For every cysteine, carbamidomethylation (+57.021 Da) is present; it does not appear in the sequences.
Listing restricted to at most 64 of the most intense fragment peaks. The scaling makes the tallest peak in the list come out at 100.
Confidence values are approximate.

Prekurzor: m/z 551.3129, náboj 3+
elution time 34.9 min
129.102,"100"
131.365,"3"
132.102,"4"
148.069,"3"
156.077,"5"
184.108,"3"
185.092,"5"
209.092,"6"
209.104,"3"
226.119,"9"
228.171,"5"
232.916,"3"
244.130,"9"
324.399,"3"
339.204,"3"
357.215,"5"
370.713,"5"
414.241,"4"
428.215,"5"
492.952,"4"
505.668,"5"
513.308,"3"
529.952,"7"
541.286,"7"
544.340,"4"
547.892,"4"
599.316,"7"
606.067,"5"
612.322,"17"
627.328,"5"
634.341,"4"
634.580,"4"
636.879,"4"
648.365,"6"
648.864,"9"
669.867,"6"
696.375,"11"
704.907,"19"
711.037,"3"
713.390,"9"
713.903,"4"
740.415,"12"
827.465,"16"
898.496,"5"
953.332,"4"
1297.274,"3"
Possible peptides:
1. DKLNAELKKATGRAH (90%)
Mods: none
Precursor mass error: +0.2 ppm
Backbone bonds with an ion: 6 of 14
Organism: Trichoplusia ni
Fragment matches:
156.08	y(1)
209.10	y(2)-H2O
226.12	b(2)-H2O
244.13	b(2)
339.20	b(3)-H2O
357.22	b(3)
370.71	y(7)²⁺
428.22	internal-LNAE
541.29	y(5)
612.32	y(6)
648.37	y(12)²⁺
648.86	y(12)²⁺ isotope
704.91	y(13)²⁺
740.42	y(7)

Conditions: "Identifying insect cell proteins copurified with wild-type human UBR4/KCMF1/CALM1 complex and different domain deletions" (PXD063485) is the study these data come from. The sample analysed here came from Trichoplusia ni. Sample conditions: strain: High Five cells; material: purified recombinant human UBR4/KCMF1/CALM1 complex with copurified insect proteins; extract: HisTrap affinity and size-exclusion purification. Cleaved with Asp-N. The mass spectrometer used was Orbitrap Exploris 480, with HCD as the fragmentation method.